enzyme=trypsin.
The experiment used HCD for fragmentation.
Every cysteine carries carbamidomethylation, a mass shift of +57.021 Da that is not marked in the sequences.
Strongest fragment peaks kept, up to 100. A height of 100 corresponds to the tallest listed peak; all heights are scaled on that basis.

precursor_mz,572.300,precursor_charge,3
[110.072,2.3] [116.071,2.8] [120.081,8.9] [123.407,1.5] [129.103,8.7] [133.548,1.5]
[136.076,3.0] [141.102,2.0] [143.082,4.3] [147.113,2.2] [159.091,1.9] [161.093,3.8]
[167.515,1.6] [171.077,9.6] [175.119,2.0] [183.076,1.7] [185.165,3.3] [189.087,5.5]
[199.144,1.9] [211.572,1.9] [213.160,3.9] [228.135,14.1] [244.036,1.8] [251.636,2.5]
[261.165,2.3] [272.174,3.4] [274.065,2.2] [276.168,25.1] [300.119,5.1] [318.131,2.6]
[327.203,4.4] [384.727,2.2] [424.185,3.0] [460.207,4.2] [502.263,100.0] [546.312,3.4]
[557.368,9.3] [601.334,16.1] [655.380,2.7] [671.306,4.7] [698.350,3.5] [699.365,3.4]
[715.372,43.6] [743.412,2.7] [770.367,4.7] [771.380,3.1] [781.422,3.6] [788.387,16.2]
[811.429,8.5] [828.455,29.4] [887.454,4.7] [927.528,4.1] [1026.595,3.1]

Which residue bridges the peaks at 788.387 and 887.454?
A difference of 99.067 is observed; it matches valine (V), residue mass 99.068.

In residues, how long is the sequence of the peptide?
Residue count: 16.

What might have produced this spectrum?
STQ[Deamidated]AATQVVLNVPETR
Estimated probability: 90%

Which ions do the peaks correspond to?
{"internal AA": 143.082, "a2": 161.093, "b2-H2O": 171.077, "y1": 175.119, "internal VL-CO": 185.165, "b2": 189.087, "internal VV": 199.144, "internal VL": 213.160, "internal QV": 228.135, "y4 2+": 251.636, "y2": 276.168, "b3-H2O": 300.119, "b3": 318.131, "internal QVV": 327.203, "b5": 460.207, "y4": 502.263, "y5": 601.334, "b7-H2O": 671.306, "y6-NH3": 698.350, "y6": 715.372, "b8-H2O": 770.367, "b8": 788.387, "y7-NH3": 811.429, "y7": 828.455, "b9": 887.454, "y8": 927.528, "y9": 1026.595}

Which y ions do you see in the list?
y1, y2, y4, y5, y6, y7, y8 and y9.

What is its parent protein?
Mitochondrial-processing peptidase subunit beta (PMPCB, O75439), residues 44 to 59.

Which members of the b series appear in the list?
b2, b3, b5, b8 and b9.